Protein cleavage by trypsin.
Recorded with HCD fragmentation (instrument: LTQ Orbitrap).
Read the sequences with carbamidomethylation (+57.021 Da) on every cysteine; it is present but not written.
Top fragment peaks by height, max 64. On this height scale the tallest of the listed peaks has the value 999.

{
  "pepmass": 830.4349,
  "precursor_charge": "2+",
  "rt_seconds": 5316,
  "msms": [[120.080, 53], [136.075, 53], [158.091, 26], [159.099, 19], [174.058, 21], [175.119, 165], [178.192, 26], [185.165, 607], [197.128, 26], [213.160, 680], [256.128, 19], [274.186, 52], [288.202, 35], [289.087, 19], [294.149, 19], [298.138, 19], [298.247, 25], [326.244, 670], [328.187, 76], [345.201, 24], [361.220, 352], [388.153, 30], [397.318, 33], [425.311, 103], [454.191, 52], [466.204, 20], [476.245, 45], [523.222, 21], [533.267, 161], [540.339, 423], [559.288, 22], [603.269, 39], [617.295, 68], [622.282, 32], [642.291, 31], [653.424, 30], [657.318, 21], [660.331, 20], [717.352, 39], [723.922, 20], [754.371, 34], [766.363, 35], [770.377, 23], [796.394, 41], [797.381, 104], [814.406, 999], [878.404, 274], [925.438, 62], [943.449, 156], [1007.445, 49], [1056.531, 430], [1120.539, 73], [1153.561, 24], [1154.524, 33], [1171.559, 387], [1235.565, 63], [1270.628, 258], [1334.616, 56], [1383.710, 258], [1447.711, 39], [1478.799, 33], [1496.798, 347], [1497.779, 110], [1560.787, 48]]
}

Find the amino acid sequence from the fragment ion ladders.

The precursor ion at m/z 830.4349 carries charge 2+, so its neutral mass is 1658.855 Da.

Starting from water plus a proton (19.018), the y series reads from the C-terminus:
y1 175.119: +156.101 = R
y2 274.186: +99.067 = V
y3 361.220: +87.034 = S
y4 476.245: +115.025 = D
y 878.404: +402.159 = an unresolved gap
y 1007.445: +129.041 = E
y 1120.539: +113.094 = L/I
y 1235.565: +115.026 = D
y 1334.616: +99.051 = V
y 1447.711: +113.095 = L/I
y 1560.787: +113.076 = L/I
Remainder from the last y ion to MH+: 99.08 = maybe V

b-ion series, N-terminus onward, starting at 1.007 (a proton):
b2 213.160: +212.153 = a mass that would fit L/I + V
b3 326.244: +113.084 = L/I
b4 425.311: +99.067 = V
b5 540.339: +115.028 = D
b6 653.424: +113.085 = L/I

That gives <99.08>LLVDLE<402.159>DSVR; these steps do not settle the rest. Leu and Ile weigh the same, so both are written L.

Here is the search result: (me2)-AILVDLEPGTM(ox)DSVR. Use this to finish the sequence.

The gap of 99.08 is (me2)-A, calculated 99.068.
The gap of 402.159 is PGTM(ox), calculated 402.157.
Peptide mass: 1658.855 Da (calculated).

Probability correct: 0.90
What each peak is:
- 158.09: y1-NH3
- 175.12: y1
- 185.17: a2
- 213.16: b2
- 256.13: int. PGT
- 274.19: y2
- 298.25: a3
- 326.24: b3
- 328.19: int. LVD
- 361.22: y3
- 397.32: a4
- 425.31: b4
- 476.25: y4
- 540.34: b5
- 653.42: b6
- 660.33: y6-CH4SO
- 717.35: y7-CH4SO
- 814.41: y8-CH4SO
- 878.40: y8
- 943.45: y9-CH4SO
- 1007.45: y9
- 1056.53: y10-CH4SO
- 1120.54: y10
- 1171.56: y11-CH4SO
- 1235.57: y11
- 1270.63: y12-CH4SO
- 1334.62: y12
- 1383.71: y13-CH4SO
- 1447.71: y13
- 1496.80: y14-CH4SO
- 1560.79: y14